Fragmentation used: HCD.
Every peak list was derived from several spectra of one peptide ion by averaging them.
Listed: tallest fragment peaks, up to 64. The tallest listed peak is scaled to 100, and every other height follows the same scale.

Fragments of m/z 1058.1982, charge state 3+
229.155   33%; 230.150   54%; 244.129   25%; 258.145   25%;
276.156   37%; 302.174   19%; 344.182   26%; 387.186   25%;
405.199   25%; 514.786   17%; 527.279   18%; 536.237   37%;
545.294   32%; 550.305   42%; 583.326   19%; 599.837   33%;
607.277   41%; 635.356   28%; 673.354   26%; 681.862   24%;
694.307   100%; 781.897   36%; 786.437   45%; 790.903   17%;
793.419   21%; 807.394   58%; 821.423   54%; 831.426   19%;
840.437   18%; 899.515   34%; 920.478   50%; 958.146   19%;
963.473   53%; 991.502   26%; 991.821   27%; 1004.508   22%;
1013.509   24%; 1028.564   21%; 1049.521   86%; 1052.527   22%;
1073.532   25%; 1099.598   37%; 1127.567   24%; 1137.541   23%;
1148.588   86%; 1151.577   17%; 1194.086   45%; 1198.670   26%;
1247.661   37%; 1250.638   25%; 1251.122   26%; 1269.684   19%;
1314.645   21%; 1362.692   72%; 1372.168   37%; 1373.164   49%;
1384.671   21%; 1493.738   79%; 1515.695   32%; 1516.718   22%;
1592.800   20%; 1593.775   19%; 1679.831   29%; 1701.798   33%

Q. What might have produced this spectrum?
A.
  SITKDQIIEAVAAMSVMDVVELISAMEEK + a sodium ion in place of a proton (+21.982 Da) (site open): confident, 99%

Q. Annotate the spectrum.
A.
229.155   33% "n/a"; 230.150   54% "internal TK"; 244.129   25% "internal KD"; 258.145   25% "y(2)-H2O";
276.156   37% "y(2)"; 302.174   19% "b(3)"; 344.182   26% "n/a"; 387.186   25% "y(3)-H2O";
405.199   25% "y(3)"; 514.786   17% "b(9)++"; 527.279   18% "b(5)-H2O"; 536.237   37% "y(4)";
545.294   32% "b(5)"; 550.305   42% "b(10)++"; 583.326   19% "n/a"; 599.837   33% "b(11)++";
607.277   41% "y(5)"; 635.356   28% "b(12)++"; 673.354   26% "b(6)"; 681.862   24% "n/a";
694.307   100% "y(6)"; 781.897   36% "n/a"; 786.437   45% "b(7)"; 790.903   17% "n/a";
793.419   21% "n/a"; 807.394   58% "y(7)"; 821.423   54% "n/a"; 831.426   19% "n/a";
840.437   18% "n/a"; 899.515   34% "b(8)"; 920.478   50% "y(8)"; 958.146   19% "n/a";
963.473   53% "b(18)++"; 991.502   26% "y(27)+++"; 991.821   27% "y(27)+++ isotope"; 1004.508   22% "n/a";
1013.509   24% "n/a"; 1028.564   21% "b(9)"; 1049.521   86% "y(9)"; 1052.527   22% "p-NH3+++";
1073.532   25% "n/a"; 1099.598   37% "b(10)"; 1127.567   24% "n/a"; 1137.541   23% "y(21)++";
1148.588   86% "y(10)"; 1151.577   17% "n/a"; 1194.086   45% "y(22)++"; 1198.670   26% "b(11)";
1247.661   37% "y(11)"; 1250.638   25% "n/a"; 1251.122   26% "n/a"; 1269.684   19% "n/a";
1314.645   21% "y(24)++"; 1362.692   72% "n/a"; 1372.168   37% "y(25)++"; 1373.164   49% "n/a";
1384.671   21% "y(12)"; 1493.738   79% "n/a"; 1515.695   32% "y(13)"; 1516.718   22% "y(13) isotope";
1592.800   20% "n/a"; 1593.775   19% "n/a"; 1679.831   29% "n/a"; 1701.798   33% "y(15)"